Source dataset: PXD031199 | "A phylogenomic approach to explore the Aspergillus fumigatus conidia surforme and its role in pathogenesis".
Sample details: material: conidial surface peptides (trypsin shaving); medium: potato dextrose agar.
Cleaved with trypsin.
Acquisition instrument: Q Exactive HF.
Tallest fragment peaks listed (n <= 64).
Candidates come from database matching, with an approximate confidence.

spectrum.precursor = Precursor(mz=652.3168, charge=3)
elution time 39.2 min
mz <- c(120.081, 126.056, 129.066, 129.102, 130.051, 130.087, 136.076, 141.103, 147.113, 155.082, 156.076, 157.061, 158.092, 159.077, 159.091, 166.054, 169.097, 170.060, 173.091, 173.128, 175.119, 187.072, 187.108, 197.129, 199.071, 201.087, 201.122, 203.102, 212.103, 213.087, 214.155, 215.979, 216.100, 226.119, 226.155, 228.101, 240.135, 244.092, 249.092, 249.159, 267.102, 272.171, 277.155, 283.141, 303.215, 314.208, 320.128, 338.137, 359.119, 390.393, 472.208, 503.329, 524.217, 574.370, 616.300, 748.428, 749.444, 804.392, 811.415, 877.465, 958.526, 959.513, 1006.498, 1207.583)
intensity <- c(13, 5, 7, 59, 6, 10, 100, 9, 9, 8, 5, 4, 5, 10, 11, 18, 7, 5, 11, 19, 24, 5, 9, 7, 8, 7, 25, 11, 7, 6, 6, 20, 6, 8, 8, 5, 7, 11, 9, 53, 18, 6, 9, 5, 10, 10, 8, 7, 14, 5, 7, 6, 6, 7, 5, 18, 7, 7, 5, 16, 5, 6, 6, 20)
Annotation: 175.119 [y1 +R] | 303.215 [y2 +K] | 503.329 [y4 +SI] | 574.370 [y5 +A] | 748.428 [y7 +SS] | 877.465 [y8 +E] | 1006.498 [y9 +E] | 1207.583 [y11 +SN] | 277.155 [b2 +YI] | 158.092 [y1-NH3] | 249.159 [a2] | 359.119 [internal-DDQ] | 136.076 [imm. Y]
Top candidate: YIDDQLSNEESSASIKR [0.99]
Modifications: none
Monoisotopic mass: 1953.9280 Da
Share of listed intensity explained: 37%
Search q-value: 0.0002